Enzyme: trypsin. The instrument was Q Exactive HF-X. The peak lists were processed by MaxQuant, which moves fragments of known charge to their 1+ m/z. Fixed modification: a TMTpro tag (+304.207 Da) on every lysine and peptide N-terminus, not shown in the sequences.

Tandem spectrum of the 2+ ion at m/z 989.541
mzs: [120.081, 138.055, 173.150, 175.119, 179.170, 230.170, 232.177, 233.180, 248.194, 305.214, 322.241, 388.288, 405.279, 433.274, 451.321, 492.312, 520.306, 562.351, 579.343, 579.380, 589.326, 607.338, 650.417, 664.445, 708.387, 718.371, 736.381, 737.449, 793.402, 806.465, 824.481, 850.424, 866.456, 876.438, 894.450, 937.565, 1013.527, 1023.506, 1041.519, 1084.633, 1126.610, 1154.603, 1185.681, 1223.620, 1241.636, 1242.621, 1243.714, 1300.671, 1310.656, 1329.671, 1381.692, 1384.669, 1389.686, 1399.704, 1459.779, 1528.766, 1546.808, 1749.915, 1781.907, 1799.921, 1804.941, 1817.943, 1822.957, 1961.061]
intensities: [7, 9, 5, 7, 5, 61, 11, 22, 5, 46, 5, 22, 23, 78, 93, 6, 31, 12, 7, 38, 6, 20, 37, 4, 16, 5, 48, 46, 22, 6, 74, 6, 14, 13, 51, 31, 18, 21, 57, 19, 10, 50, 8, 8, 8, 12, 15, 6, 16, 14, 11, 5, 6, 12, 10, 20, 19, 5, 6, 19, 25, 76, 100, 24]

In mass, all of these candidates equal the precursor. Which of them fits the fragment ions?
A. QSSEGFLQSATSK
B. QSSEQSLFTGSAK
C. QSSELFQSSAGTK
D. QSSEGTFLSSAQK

D, which is QSSEGTFLSSAQK.

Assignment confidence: 99%
Assigned peaks: 120.081 is immonium F | 305.214 is whole tag | 405.279 is a1 | 433.274 is b1 | 451.321 is y1 | 492.312 is a2 | 520.306 is b2 | 562.351 is y2-17 | 579.343 is a3 | 579.380 is y2 | 589.326 is b3-18 | 607.338 is b3 | 650.417 is y3 | 708.387 is a4 | 718.371 is b4-18 | 736.381 is b4 | 737.449 is y4 | 793.402 is b5 | 806.465 is y5-18 | 824.481 is y5 | 866.456 is a6 | 876.438 is b6-18 | 894.450 is b6 | 937.565 is y6 | 1013.527 is a7 | 1023.506 is b7-18 | 1041.519 is b7 | 1084.633 is y7 | 1126.610 is a8 | 1154.603 is b8 | 1185.681 is y8 | 1223.620 is b9-18 | 1241.636 is b9 | 1310.656 is b10-18 | 1381.692 is b11-18 | 1399.704 is b11